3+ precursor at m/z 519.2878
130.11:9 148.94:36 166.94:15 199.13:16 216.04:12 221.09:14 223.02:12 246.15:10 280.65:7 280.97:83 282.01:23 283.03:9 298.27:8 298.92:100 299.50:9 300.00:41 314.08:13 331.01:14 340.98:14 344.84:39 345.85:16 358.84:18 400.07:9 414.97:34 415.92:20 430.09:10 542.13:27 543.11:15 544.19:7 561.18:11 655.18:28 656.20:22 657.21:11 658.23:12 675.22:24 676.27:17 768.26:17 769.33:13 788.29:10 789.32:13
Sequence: AAFHDILINTDVVK
Certainty: 99%
PTMs: none
Theoretical neutral mass: 1554.8406 Da
Precursor error: +0.6 ppm
Bonds covered: 6 of 13
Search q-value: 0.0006
Protein: Twitching motility protein (Tery_4672, Q10VT4)
Protein's organism: Trichodesmium erythraeum
Stretches of unproven order: A1-D5, T10-V12, V13-K14
Annotated peaks: 246.15 = y2+, 561.18 = y5+, 280.97 = y5++, 675.22 = y6+, 788.29 = y7+, 542.13 = b5+, 655.18 = b6+, 768.26 = b7+, 658.23 = y6-NH3+

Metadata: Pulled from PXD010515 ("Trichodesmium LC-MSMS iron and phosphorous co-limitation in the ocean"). The sample was obtained from Trichodesmium erythraeum IMS101. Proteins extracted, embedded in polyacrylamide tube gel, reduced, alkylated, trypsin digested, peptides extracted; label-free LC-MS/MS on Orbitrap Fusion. Experimental condition: strain: IMS101. The peptides result from digestion with trypsin. Instrument of acquisition: Orbitrap Fusion. Fragments were measured at unit resolution, so match them within 0.5 m/z.